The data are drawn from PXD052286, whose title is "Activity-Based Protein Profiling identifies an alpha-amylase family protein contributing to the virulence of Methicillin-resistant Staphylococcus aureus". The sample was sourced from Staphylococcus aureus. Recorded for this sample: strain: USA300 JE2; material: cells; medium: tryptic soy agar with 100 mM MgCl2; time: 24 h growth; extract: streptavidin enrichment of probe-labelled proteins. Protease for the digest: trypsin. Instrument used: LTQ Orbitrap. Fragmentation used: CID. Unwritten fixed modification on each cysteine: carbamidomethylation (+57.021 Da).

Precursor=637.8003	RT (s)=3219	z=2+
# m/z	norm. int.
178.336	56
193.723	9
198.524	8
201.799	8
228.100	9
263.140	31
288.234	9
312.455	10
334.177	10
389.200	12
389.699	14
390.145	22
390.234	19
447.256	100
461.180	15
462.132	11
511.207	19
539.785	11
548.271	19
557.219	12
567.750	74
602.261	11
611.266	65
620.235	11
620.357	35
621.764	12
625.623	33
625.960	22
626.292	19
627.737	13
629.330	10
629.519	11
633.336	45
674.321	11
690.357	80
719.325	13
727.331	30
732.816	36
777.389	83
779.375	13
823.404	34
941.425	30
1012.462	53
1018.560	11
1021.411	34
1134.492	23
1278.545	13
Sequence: YEISSFDVAPF
Reliability: 60%
Could also be: something else (40%)
Observed mass: 1273.586 Da
Peak labels:
263.14 y2
334.18 y3
548.27 y5
727.33 b6
941.43 b8
1012.46 b9